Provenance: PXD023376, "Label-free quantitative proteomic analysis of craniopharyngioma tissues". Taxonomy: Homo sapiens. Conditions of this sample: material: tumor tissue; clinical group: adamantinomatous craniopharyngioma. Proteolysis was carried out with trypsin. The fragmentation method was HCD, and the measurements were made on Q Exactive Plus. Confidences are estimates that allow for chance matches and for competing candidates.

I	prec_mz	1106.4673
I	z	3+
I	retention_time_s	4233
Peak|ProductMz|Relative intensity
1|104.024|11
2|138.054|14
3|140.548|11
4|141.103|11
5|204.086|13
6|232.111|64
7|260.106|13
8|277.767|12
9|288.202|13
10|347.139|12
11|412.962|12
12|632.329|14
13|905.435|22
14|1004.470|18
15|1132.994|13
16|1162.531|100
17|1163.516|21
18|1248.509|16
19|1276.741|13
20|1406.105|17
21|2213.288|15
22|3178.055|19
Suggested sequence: C[Carbamidomethyl]VSC[Carbamidomethyl]PQGTYYHGQTEQC[Carbamidomethyl]VPC[Carbamidomethyl]PAGTFQER, probability 60%
Peak assignments: a2 232.111, b2 260.106, b3 347.139, y8 905.435, y19^2+ 1132.994, y10 1162.531, y24^2+ 1406.105